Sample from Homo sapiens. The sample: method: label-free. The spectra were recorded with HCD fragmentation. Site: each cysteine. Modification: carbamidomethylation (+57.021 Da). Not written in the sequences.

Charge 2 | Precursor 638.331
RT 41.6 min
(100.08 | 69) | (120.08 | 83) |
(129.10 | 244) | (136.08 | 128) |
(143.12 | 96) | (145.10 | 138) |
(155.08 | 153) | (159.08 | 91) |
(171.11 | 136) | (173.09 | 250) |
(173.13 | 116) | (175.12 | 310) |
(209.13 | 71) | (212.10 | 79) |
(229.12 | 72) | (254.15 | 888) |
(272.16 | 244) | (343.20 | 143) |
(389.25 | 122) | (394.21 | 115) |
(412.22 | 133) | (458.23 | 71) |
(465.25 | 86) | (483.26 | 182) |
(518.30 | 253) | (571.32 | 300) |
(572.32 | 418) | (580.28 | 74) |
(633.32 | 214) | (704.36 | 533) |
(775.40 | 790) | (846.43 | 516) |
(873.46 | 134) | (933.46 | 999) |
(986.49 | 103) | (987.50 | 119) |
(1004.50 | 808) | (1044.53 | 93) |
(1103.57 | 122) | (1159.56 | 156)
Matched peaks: 143.12 (internal-VA-CO), 145.10 (a2), 155.08 (b2-H2O), 159.08 (internal-AS), 171.11 (internal-VA), 173.09 (b2), 175.12 (y1), 254.15 (b3-H2O), 272.16 (b3), 343.20 (b4), 389.25 (y3), 412.22 (b5-H2O), 458.23 (y9-H2O++), 483.26 (b6-H2O), 518.30 (y4), 633.32 (y5), 704.36 (y6), 775.40 (y7), 846.43 (y8), 933.46 (y9), 986.49 (y10-H2O), 1004.50 (y10), 1103.57 (y11)
Assignment: ATVASAAADETLR 0.99
Molecular formula: C52H90N16O21
Theoretical neutral mass: 1274.6466 Da
Intensity explained: 76%
Bonds covered: 10 of 12
Taxon: Homo sapiens
Neutral mass: 1274.647 Da
Stretches of unproven order: A1-T2, T11-L12